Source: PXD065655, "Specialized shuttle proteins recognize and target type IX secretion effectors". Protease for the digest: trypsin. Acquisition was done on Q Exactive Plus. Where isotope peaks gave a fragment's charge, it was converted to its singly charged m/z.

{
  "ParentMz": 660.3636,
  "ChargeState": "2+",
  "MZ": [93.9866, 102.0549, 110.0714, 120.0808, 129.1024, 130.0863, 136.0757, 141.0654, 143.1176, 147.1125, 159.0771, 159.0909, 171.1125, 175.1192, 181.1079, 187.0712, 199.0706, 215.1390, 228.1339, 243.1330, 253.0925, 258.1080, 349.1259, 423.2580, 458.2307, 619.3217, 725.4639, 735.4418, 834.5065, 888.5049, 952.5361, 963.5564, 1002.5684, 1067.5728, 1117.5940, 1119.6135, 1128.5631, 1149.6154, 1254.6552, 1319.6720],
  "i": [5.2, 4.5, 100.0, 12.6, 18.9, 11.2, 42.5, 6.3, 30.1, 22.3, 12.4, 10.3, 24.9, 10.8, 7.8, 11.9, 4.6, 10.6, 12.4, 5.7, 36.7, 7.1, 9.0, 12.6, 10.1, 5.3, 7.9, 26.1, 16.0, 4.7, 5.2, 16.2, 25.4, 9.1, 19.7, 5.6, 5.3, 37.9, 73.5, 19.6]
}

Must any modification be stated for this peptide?
No modifications to list.

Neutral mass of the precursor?
With 1.00728 as the proton mass, (m/z − 1.00728) × 2 = 1318.713 Da.

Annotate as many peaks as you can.
147.1125 [y1], 423.2580 [y3], 735.4418 [y6], 834.5065 [y7], 963.5564 [y8], 1149.6154 [y10], 171.1125 [b2], 228.1339 [b3], 129.1024 [y1-18], 130.0863 [y1-17], 143.1176 [a2], 258.1080 [int AGE], 102.0549 [imm(E)], 136.0757 [imm(Y)]

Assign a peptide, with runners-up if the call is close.
VAGEEVAQLYLK
Match probability: 0.99